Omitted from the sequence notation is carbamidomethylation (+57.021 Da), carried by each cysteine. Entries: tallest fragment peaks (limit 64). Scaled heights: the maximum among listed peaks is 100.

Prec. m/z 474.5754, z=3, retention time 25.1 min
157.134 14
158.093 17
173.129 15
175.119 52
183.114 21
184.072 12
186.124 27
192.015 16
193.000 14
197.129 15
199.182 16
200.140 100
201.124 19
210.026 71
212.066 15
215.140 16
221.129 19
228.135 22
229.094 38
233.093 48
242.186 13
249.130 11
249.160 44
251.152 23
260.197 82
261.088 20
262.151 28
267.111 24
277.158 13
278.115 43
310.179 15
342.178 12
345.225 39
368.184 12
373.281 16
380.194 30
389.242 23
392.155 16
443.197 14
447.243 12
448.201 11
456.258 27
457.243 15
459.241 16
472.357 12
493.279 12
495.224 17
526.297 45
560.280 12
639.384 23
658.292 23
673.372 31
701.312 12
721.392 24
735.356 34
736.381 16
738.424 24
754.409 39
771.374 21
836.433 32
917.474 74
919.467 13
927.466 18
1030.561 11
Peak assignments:
mz,ion
260.197,y2+ +IK
389.242,y3+ +E
526.297,y4+ +H
639.384,y5+ +L
754.409,y6+ +D
917.474,y7+ +Y
459.241,y7++
1030.561,y8+ +I
278.115,b2+ +YN
392.155,b3+ +N
242.186,y2-H2O+
261.088,b2-NH3+
342.178,int(NNI)
380.194,int(LHE)
493.279,int(LHEI)
495.224,int(DLHE)
Proposed sequence: YNNIYDLHEIK
Confidence: 99%
Mods: none; Elemental formula: C65H96N16O20; Calculated monoisotopic mass: 1420.6987 Da; Order taken from the database: Y1-N2, I10-K11

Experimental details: Sample conditions: organism: Plasmodium falciparum; strain: NF54; extract: streptavidin pull-down of biotinylated proteins; method: nanoLC-MS/MS Orbitrap Exploris 480 DDA positive mode. Enzyme: trypsin. Fragmentation by HCD.